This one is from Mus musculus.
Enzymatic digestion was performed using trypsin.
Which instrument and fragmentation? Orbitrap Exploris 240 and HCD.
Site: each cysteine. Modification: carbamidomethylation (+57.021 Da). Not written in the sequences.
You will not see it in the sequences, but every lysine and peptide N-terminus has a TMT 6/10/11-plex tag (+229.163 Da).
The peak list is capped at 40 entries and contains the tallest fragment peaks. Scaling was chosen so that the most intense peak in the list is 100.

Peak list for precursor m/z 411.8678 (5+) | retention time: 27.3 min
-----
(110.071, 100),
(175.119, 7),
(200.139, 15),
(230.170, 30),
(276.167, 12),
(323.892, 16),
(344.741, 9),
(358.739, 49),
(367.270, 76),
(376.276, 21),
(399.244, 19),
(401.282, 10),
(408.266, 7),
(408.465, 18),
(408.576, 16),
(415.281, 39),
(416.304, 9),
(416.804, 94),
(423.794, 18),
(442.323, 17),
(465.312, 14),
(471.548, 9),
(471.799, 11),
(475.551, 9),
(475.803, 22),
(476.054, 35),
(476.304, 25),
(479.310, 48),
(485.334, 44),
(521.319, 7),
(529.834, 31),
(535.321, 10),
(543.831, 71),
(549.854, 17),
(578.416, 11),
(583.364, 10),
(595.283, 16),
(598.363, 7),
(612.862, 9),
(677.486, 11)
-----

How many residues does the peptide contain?
Peptide length = 9 residues.

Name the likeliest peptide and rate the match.
KEIQEHVKK, 0.99

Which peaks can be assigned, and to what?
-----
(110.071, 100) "imm. H",
(175.119, 7) "?",
(200.139, 15) "?",
(230.170, 30) "intact tag",
(276.167, 12) "?",
(323.892, 16) "y4^3",
(344.741, 9) "?",
(358.739, 49) "b2^2",
(367.270, 76) "y2^2",
(376.276, 21) "y1",
(399.244, 19) "?",
(401.282, 10) "?",
(408.266, 7) "prec-H2O^5",
(408.465, 18) "prec-NH3^5",
(408.576, 16) "b6^3",
(415.281, 39) "b3^2",
(416.304, 9) "?",
(416.804, 94) "y3^2",
(423.794, 18) "?",
(442.323, 17) "?",
(465.312, 14) "?",
(471.548, 9) "?",
(471.799, 11) "?",
(475.551, 9) "?",
(475.803, 22) "?",
(476.054, 35) "?",
(476.304, 25) "?",
(479.310, 48) "b4^2",
(485.334, 44) "y4^2",
(521.319, 7) "?",
(529.834, 31) "?",
(535.321, 10) "b5-NH3^2",
(543.831, 71) "b5^2",
(549.854, 17) "y5^2",
(578.416, 11) "?",
(583.364, 10) "?",
(595.283, 16) "?",
(598.363, 7) "?",
(612.862, 9) "?",
(677.486, 11) "?"
-----

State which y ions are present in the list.
y1, y2, y3, y4 and y5.

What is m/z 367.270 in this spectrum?
m/z 367.270 is identified as y2^2, representing the last 2 residues (KK), charge 2+.